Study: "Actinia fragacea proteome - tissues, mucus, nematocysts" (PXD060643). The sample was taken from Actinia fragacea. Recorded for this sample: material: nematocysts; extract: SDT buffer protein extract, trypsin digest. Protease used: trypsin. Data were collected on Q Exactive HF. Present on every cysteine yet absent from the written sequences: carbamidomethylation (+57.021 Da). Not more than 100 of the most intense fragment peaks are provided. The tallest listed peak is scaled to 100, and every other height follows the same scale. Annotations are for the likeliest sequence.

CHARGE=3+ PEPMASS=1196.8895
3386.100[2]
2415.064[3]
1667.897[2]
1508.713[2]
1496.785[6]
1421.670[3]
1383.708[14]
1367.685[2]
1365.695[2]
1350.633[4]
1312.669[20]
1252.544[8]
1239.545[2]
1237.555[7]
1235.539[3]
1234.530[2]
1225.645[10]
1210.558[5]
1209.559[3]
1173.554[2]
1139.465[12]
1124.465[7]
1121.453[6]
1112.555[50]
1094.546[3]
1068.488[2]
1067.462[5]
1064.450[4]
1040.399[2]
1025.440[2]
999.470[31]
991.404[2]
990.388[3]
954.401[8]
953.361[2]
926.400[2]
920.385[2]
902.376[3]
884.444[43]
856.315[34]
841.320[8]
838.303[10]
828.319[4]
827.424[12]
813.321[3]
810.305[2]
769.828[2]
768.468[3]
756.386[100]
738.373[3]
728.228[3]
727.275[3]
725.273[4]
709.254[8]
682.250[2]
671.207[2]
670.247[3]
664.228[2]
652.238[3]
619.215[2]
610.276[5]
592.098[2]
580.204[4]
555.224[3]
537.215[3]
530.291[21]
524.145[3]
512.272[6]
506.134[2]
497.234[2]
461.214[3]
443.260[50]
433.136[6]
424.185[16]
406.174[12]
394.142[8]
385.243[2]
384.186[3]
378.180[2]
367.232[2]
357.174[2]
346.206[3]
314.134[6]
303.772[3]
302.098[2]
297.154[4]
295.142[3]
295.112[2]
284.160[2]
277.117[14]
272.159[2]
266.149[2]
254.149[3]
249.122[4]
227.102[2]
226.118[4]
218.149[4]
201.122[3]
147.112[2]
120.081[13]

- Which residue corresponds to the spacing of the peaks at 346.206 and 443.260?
  Here the gap is 97.054, a match for proline (P) with its residue mass of 97.053.

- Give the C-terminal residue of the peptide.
  Residue: lysine (K).

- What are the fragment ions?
    756.386 y7
  1112.555 y11
  443.260 y4
  884.444 y9
  856.315 b7
  999.470 y10
  530.291 y5
  1312.669 y13
  424.185 b3
  1383.708 y14
  277.117 b2
  120.081 immonium F
  827.424 y8
  1139.465 b10
  406.174 b3-H2O
  1225.645 y12
  838.303 b7-H2O
  1252.544 b11
  394.142 int FMD
  1121.453 b10-H2O
  1496.785 y15
  512.272 int PSVID
  314.134 int EPS
  433.136 int MDGE
  610.276 int PESPQA
  226.118 int PQ
  828.319 a7
  218.149 y2
  297.154 int PQA
  249.122 a2
  346.206 y3
  1094.546 y11-H2O
  727.275 b6
  738.373 y7-H2O
  652.238 b5-H2O
  1235.539 b11-H2O isotope
  201.122 y2-NH3
  254.149 int LAS-H2O
  537.215 b4-H2O
  524.145 int DCTM(+15.99)
  295.142 int FF
  670.247 b5
  555.224 b4
  384.186 int SPQA
  1234.530 b11-H2O
  302.098 int DGE
  227.102 int EP
  953.361 b8
  295.112 int M(+15.99)F
  272.159 int LAS
  1365.695 y14-H2O
  284.160 int PSV
  1040.399 b9
  385.243 int LLAS
  357.174 int IDGA
  147.112 y1
  1508.713 y29-H2O++
  266.149 int PSV-H2O

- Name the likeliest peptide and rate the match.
  EFFMDGEPSVIDCTM(+15.99)FGLLASIIDGAPESPQAK
ID confidence: 0.99

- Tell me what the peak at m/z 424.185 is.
  Peak at m/z 424.185, assigned b3: the first 3 residues (EFF), charge 1+.

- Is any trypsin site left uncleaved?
  No, none.

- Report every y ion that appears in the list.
  y1, y2, y3, y4, y5, y7, y8, y9, y10, y11, y12, y13, y14 and y15.